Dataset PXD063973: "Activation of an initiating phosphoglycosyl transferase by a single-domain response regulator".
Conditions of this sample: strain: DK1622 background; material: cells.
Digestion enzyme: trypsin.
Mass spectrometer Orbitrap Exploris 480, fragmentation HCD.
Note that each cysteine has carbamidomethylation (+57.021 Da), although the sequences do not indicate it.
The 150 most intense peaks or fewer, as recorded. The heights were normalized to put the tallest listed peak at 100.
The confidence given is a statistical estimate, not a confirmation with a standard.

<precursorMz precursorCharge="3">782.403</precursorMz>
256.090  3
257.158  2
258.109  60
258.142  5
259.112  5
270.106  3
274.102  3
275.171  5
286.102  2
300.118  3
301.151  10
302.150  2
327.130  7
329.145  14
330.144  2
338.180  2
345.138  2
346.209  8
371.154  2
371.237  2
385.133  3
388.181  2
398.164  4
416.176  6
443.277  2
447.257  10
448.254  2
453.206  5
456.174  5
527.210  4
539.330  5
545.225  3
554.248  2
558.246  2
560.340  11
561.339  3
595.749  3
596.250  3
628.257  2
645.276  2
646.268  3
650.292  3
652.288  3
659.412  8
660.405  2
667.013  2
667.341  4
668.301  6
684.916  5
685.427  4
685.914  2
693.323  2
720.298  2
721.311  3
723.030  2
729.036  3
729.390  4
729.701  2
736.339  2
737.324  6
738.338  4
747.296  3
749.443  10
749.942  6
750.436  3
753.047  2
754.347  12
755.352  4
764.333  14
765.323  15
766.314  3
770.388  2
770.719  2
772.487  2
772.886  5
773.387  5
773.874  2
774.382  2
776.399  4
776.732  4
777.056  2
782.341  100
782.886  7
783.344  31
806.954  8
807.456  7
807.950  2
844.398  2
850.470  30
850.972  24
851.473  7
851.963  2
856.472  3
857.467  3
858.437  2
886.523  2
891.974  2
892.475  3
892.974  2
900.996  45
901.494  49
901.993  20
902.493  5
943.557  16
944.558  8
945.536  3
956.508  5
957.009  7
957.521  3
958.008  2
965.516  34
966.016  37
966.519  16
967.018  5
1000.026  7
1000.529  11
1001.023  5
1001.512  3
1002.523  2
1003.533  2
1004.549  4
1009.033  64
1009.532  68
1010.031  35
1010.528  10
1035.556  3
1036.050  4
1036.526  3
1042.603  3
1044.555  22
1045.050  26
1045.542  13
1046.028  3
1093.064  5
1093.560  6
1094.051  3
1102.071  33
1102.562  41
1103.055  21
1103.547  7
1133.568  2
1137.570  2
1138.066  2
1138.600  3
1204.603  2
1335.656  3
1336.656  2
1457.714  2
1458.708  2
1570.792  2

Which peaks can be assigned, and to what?
b3 (258.109), y2-NH3 (258.142), b3 M+1 (259.112), internal-DAS (274.102), y2 (275.171), a4 (301.151), b4 (329.145), internal-ADAS (345.138), y3 (346.209), a5 (388.181), b5-H2O (398.164), b5 (416.176), y4 (447.257), b6-H2O (527.210), b6 (545.225), y5 (560.340), y5 M+1 (561.339), b12²⁺ (595.749), b12²⁺ M+1 (596.250), b7-H2O (628.257), b7 (646.268), b13²⁺ (652.288), y6 (659.412), y13²⁺ (684.916), y14²⁺ (749.443), y14²⁺ M+1 (749.942), y7 (772.487), precursor-H2O³⁺ (776.399), precursor-H2O³⁺ M+1 (776.732), y15²⁺ (806.954), y15²⁺ M+1 (807.456), y16²⁺ (850.470), y16²⁺ M+1 (850.972), y16²⁺ M+2 (851.473), y17-NH3²⁺ (892.475), y17-NH3²⁺ M+1 (892.974), y17²⁺ (900.996), y17²⁺ M+1 (901.494), y17²⁺ M+2 (901.993), y17²⁺ M+3 (902.493), y9 (943.557), y9 M+1 (944.558), y18-H2O²⁺ (956.508), y18-NH3²⁺ (957.009), y18²⁺ (965.516), y18²⁺ M+1 (966.016), y18²⁺ M+2 (966.519), y18²⁺ M+3 (967.018), y19-H2O²⁺ (1000.026), y19-NH3²⁺ (1000.529), y19-NH3²⁺ M+1 (1001.023), y19²⁺ (1009.033), y19²⁺ M+1 (1009.532), y19²⁺ M+2 (1010.031), y19²⁺ M+3 (1010.528), y20-H2O²⁺ (1035.556), y20-H2O²⁺ M+1 (1036.050), y20²⁺ (1044.555), y20²⁺ M+1 (1045.050), y21-H2O²⁺ (1093.064), y21-H2O²⁺ M+1 (1093.560), y21²⁺ (1102.071), y22²⁺ (1137.570), y22²⁺ M+1 (1138.066)

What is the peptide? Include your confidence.
AADASETSDEGRLVGNLVLTAQK (prob. 99%)

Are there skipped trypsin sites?
Missed sites: 1, after R12.